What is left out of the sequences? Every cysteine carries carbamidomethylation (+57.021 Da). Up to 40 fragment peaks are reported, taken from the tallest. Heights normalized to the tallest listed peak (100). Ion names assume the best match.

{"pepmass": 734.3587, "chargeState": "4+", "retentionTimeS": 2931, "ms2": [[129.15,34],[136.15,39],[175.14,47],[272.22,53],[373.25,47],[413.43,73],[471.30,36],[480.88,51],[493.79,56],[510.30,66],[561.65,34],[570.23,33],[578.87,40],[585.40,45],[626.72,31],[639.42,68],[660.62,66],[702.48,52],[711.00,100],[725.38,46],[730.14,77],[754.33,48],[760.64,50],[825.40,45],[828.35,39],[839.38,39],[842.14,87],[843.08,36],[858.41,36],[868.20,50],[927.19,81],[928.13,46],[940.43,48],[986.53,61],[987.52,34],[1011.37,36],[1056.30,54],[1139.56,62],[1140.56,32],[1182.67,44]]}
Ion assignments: 175.14 y1 | 272.22 y2 | 373.25 y3 | 510.30 y4 | 639.42 y5 | 754.33 y6 | 825.40 y7 | 940.43 y8 | 1011.37 y9 | 1139.56 y11 | 858.41 b8 | 986.53 b9 | 493.79 b9 2+ | 1182.67 b11 | 660.62 b12 2+ | 711.00 b13 2+ | 760.64 b14 2+ | 842.14 b15 2+ | 927.19 b17 2+ | 730.14 prec-H2O 4+ | 136.15 imm Y | 987.52 b9 13C | 1140.56 y11 13C
Rank 1: FPGDRDAVQPVHTVYIGAADADEHTPR (secure)
Molecular formula: C128H192N38O42; Theoretical neutral mass: 2933.4056 Da; Explained intensity: 63%; Cleavages seen: 18 of 26; Precursor neutral mass: 2933.406 Da; Order not fixed by the main ion series: F1-V8, P10-V11

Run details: Sample origin: Mycolicibacterium smegmatis. The protein sample was treated with trypsin for digestion. Instrument | Orbitrap Fusion. MS2 resolution: low (0.5 m/z tolerance).